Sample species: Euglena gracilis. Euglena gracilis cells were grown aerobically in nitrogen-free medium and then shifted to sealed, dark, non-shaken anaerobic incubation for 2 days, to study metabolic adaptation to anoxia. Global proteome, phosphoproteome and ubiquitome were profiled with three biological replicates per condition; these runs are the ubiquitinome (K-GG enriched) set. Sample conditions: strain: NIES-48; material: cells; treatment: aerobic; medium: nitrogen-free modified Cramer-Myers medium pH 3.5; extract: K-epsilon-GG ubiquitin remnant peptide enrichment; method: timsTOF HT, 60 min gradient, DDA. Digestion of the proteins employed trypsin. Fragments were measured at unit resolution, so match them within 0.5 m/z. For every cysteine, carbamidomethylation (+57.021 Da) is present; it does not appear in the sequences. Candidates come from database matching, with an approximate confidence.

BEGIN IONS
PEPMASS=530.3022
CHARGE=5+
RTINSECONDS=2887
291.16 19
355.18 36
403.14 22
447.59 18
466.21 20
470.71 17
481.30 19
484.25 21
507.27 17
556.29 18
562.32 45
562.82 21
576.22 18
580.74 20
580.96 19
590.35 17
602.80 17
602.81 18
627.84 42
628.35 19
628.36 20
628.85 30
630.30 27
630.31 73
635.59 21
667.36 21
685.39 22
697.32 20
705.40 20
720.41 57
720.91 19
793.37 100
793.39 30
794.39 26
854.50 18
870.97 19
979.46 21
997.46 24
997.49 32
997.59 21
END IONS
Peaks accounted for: 355.18 y(3) | 466.21 y(4)-NH3 or b(4)-H2O | 470.71 y(7)++ or b(8)++ | 484.25 b(4) | 562.32 b(10)++ | 627.84 b(11)++ | 630.31 y(5) | 697.32 y(12)++ | 720.41 b(13)++ | 793.37 y(6) | 854.50 b(16)++ | 979.46 y(8)-H2O | 997.49 y(8)
Candidate: LKELKNGRLAMIAVLGFYFQHAK
Certainty: firm
Formula: C124H199N33O29S
Monoisotopic mass: 2646.4832 Da
Share of listed intensity explained: 47%
Backbone bonds with an ion: 9 of 22
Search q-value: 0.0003
Neutral mass: 2646.475 Da